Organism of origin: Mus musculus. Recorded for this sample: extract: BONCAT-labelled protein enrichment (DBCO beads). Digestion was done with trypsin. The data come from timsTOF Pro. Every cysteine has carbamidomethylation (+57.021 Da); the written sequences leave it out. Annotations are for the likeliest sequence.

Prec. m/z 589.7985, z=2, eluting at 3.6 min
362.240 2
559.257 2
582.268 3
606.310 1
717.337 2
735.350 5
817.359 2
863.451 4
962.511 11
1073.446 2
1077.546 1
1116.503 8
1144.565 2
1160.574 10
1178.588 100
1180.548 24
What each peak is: 362.240 y3, 606.310 y5, 735.350 y6, 863.451 y7, 962.511 y8, 1077.546 y9, 817.359 b7, 717.337 y6-18, 1178.588 precursor
Candidate peptides:
- TDVKEEDKSK (prob. 99%)
Monoisotopic mass: 1177.5826 Da
Matched intensity: 72%
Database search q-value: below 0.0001
Source protein: Histone deacetylase 2 (Hdac2, P70288)
Residues: 459-468
Taxon: Mus musculus